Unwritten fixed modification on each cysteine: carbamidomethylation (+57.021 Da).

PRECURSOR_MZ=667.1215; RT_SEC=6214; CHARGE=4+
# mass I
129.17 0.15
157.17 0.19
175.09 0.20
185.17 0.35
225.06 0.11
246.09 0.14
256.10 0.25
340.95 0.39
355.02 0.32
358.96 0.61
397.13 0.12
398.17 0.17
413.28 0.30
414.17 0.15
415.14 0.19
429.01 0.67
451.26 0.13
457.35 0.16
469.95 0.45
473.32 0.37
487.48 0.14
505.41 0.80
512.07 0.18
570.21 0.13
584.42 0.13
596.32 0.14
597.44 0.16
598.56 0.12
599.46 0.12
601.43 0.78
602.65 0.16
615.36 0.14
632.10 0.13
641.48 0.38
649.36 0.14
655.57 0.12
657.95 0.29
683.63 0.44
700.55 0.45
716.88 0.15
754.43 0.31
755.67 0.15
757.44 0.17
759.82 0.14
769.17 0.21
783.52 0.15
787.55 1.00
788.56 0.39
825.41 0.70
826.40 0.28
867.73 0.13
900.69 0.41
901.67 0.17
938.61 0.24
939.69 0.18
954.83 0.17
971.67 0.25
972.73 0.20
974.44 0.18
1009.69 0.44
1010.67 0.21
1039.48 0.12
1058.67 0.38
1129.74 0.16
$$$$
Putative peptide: LAALEGGAAALALASGQAASALSVQNLAR
How sure: 0.99
Chemical formula: C114H197N35O38
Theoretical neutral mass: 2664.4559 Da
Mass error: +0.4 ppm
Fragment assignments: 157.17 = a2 or y1-H2O; 175.09 = y1; 185.17 = b2; 246.09 = y2; 256.10 = b3; 473.32 = y4; 584.42 = y5-NH3 or a7; 597.44 = b14 2+; 601.43 = y5; 632.10 = b15-H2O 2+; 683.63 = b8; 700.55 = y6; 754.43 = b9; 769.17 = b18 2+; 787.55 = y7; 788.56 = y7 isotope; 825.41 = b10; 826.40 = b10 isotope; 900.69 = y8; 901.67 = y8 isotope; 938.61 = b11; 971.67 = y9; 1009.69 = b12; 1010.67 = b12 isotope; 1058.67 = y10; 1129.74 = y11

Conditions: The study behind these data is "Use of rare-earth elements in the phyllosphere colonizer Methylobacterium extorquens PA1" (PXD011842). The sample material stems from Methylorubrum extorquens PA1. Recorded for this sample: strain: PA1; material: bacterial cells; setting: in planta (Arabidopsis thaliana phyllosphere). Digestion was done with trypsin. Peptides were fragmented with HCD and the spectra were recorded on Orbitrap Fusion. Fragment m/z values are accurate only to about 0.5.